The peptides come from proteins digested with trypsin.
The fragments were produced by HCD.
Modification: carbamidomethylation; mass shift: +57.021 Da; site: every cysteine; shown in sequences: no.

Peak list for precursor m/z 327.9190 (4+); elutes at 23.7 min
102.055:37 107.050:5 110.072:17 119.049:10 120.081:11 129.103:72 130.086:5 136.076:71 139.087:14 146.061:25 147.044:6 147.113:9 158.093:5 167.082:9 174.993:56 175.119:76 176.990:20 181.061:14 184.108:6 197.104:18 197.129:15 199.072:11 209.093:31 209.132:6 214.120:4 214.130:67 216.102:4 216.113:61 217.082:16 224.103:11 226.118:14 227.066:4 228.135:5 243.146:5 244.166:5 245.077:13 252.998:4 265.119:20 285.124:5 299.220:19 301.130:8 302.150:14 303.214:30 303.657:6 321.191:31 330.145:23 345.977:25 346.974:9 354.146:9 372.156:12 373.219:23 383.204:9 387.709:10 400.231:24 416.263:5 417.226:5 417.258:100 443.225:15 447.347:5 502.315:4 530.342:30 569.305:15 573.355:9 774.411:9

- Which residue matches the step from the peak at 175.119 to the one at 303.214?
  The difference is 128.095, which corresponds to lysine (K), residue mass 128.095.

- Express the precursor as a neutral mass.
  From (m/z − 1.00728) × 4 we get 1307.647 Da.

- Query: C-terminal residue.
  Arginine [R].

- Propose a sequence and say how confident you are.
  NKYEDEINKR [99%]

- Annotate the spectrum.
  {"102.055": "imm. E", "136.076": "imm. Y", "158.093": "y1-NH3+", "175.119": "y1+", "209.132": "y3++", "226.118": "b2-NH3+", "243.146": "b2+", "303.214": "y2+", "321.191": "y5-H2O++", "387.709": "y6++", "400.231": "y3-NH3+", "417.258": "y3+", "443.225": "y7-H2O++", "530.342": "y4+", "774.411": "y6+"}

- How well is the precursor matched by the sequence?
  The error is -0.1 ppm relative to the theoretical m/z of 327.9190.

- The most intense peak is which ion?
  Identity of m/z 417.258: y3+ - the last 3 residues (NKR), charge 1+.

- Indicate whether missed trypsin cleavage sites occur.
  Missed cleavages: 2; C-terminal to K2 and K9.

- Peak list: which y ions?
  y1, y2, y3, y4 and y6.